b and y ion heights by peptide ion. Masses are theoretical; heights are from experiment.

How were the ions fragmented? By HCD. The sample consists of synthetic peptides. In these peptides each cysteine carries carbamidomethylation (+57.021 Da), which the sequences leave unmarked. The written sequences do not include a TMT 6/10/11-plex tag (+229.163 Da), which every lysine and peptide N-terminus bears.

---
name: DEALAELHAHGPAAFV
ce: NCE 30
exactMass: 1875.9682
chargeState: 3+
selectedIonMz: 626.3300
MZ: [118.086,265.155,336.192,345.197,453.733,474.240,504.282,510.275,545.277,554.795,561.303,590.314,658.361,658.843,687.354,698.362,729.398,735.881,769.399,771.399,806.918,858.441,880.452,906.458,971.525,1108.584,1179.621]
intensity: [0.19,0.62,0.02,0.05,0.02,0.03,0.03,0.02,0.09,0.16,0.03,0.17,0.11,0.27,0.59,0.02,0.06,0.03,0.02,0.47,1.00,0.12,0.16,0.03,0.06,0.03,0.03]
annotation: ["y(1)","y(2)","y(3)","b(1)","y(9)++","b(2)","y(5)","y(10)++","b(3)","b(8)++","y(6)","b(9)++","b(4)","b(10)++","b(11)++","y(7)","b(5)","b(12)++","y(8)","b(13)++","b(14)++","b(6)","b(15)++","y(9)","b(7)","b(8)","b(9)"]

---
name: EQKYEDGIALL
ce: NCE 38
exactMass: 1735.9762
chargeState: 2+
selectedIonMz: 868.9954
MZ: [132.102,245.186,359.213,487.271,568.821,626.335,654.845,689.893,711.387,746.906,803.448,844.529,893.461,1136.635,1251.662,1308.684,1421.768]
intensity: [0.02,0.06,0.10,0.05,0.14,1.00,0.93,0.01,0.67,0.65,0.11,0.03,0.02,0.02,0.04,0.06,0.02]
annotation: ["y(1)","y(2)","b(1)","b(2)","b(5)++","b(6)++","b(7)++","y(10)++","b(8)++","b(9)++","b(10)++","b(3)","y(8)","b(5)","b(6)","b(7)","b(8)"]

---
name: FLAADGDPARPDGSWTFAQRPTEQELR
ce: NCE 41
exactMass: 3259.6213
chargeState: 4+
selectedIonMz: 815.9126
MZ: [175.119,288.203,377.239,417.246,436.727,490.323,514.778,545.304,561.360,614.326,622.335,632.397,674.347,687.860,725.363,728.375,738.384,747.424,756.886,775.394,781.393,800.402,804.445,829.419,831.423,838.742,872.447,893.442,903.450,919.472,924.443,943.965,948.802,960.964,1009.490,1017.500,1029.510,1087.541,1358.669]
intensity: [0.74,0.84,0.69,0.03,0.04,0.52,0.02,0.21,0.43,0.04,0.06,0.18,0.07,0.04,0.03,0.17,0.06,0.45,0.02,0.12,0.77,0.07,0.11,0.03,0.03,0.05,0.63,0.05,0.52,1.00,0.06,0.08,0.02,0.06,0.37,0.05,0.04,0.10,0.06]
annotation: ["y(1)","y(2)","b(1)","y(3)","y(7)++","b(2)","y(8)++","y(4)","b(3)","y(10)++","b(10)++","b(4)","y(5)","y(11)++","y(18)+++","b(12)++","y(12)++","b(5)","b(13)++","y(6)","y(20)+++","b(14)++","b(6)","b(21)+++","y(13)++","y(22)+++","y(7)","b(15)++","y(15)++","b(7)","y(25)+++","b(16)++","b(24)+++","y(16)++","y(17)++","b(17)++","b(26)+++","y(18)++","b(23)++"]

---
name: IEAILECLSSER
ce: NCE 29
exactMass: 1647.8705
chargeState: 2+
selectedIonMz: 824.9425
MZ: [175.119,343.254,391.194,472.297,478.226,543.334,591.310,656.418,751.340,769.502,880.383,898.545,993.467,1058.575,1106.551,1171.659,1177.588,1258.691,1306.631,1474.766]
intensity: [0.65,0.88,0.06,0.65,0.12,0.53,0.06,0.71,0.47,0.35,0.29,0.65,0.59,0.24,0.29,0.24,0.65,0.18,1.00,0.29]
annotation: ["y(1)","b(1)","y(3)","b(2)","y(4)","b(3)","y(5)","b(4)","y(6)","b(5)","y(7)","b(6)","y(8)","b(7)","y(9)","b(8)","y(10)","b(9)","y(11)","b(11)"]

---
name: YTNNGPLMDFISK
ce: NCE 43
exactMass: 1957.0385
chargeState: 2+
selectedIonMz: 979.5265
MZ: [376.276,393.234,463.308,494.281,576.392,608.324,722.367,723.460,779.389,838.487,876.441,969.528,989.525,1082.612,1120.566,1179.665,1235.593,1382.661]
intensity: [0.67,1.00,0.92,0.39,0.23,0.45,0.39,0.37,0.40,0.17,0.06,0.11,0.13,0.03,0.04,0.06,0.19,0.04]
annotation: ["y(1)","b(1)","y(2)","b(2)","y(3)","b(3)","b(4)","y(4)","b(5)","y(5)","b(6)","y(6)","b(7)","y(7)","b(8)","y(8)","b(9)","b(10)"]

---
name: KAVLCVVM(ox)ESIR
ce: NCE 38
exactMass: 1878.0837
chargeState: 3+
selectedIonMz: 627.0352
MZ: [175.119,288.203,294.218,329.736,375.235,379.270,435.812,504.278,515.828,565.362,587.428,614.896,651.313,658.465,688.414,750.381,752.935,757.534,796.451,849.450,852.993,870.618,1009.481,1030.648,1122.565,1129.717,1504.863]
intensity: [0.41,0.06,0.20,0.48,0.26,1.00,0.53,0.10,0.95,0.79,0.04,0.57,0.05,0.05,0.07,0.04,0.05,0.07,0.02,0.02,0.01,0.04,0.04,0.03,0.02,0.02,0.01]
annotation: ["y(1)","y(2)","b(1)++","b(2)++","y(3)","b(3)++","b(4)++","y(4)","b(5)++","b(6)++","b(1)","b(7)++","y(5)","b(2)","b(8)++","y(6)","b(9)++","b(3)","b(10)++","y(7)","b(11)++","b(4)","y(8)","b(5)","y(9)","b(6)","b(9)"]

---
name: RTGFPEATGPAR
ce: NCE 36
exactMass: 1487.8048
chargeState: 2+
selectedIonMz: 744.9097
MZ: [175.119,343.209,386.271,400.230,459.256,473.243,494.774,501.278,544.340,545.298,572.315,573.809,622.335,657.854,691.409,701.358,798.410,917.504,945.479,988.541,1002.500,1089.589,1103.548,1146.610,1314.700]
intensity: [1.00,0.07,0.45,0.15,0.17,0.04,0.12,0.13,0.06,0.12,0.79,0.23,0.13,0.37,0.16,0.06,0.32,0.53,0.08,0.09,0.32,0.11,0.79,0.26,0.48]
annotation: ["y(1)","y(3)","b(1)","y(4)","b(6)++","y(9)++","b(7)++","y(5)","b(3)","b(8)++","y(6)","b(9)++","b(10)++","b(11)++","b(4)","y(7)","y(8)","b(6)","y(9)","b(7)","y(10)","b(8)","y(11)","b(9)","b(11)"]

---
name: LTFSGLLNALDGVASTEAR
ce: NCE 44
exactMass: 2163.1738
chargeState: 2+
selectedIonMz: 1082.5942
MZ: [175.119,246.156,343.254,375.199,444.302,476.246,563.278,591.370,634.315,678.402,715.386,733.384,735.424,790.405,848.508,905.432,961.592,1018.516,1075.635,1089.553,1146.672,1203.596,1259.756,1316.680,1374.783,1429.765,1431.804,1486.786,1573.818,1720.886,1821.934]
intensity: [0.39,0.46,0.57,0.04,0.39,0.05,0.07,0.18,0.06,0.22,0.02,0.04,0.53,1.00,0.43,0.07,0.15,0.03,0.12,0.06,0.05,0.04,0.01,0.04,0.01,0.01,0.01,0.02,0.03,0.01,0.01]
annotation: ["y(1)","y(2)","b(1)","y(3)","b(2)","y(4)","y(5)","b(3)","y(6)","b(4)","y(14)++","y(7)","b(5)","y(8)","b(6)","y(9)","b(7)","y(10)","b(8)","y(11)","b(9)","y(12)","b(10)","y(13)","b(11)","y(14)","b(12)","y(15)","y(16)","y(17)","y(18)"]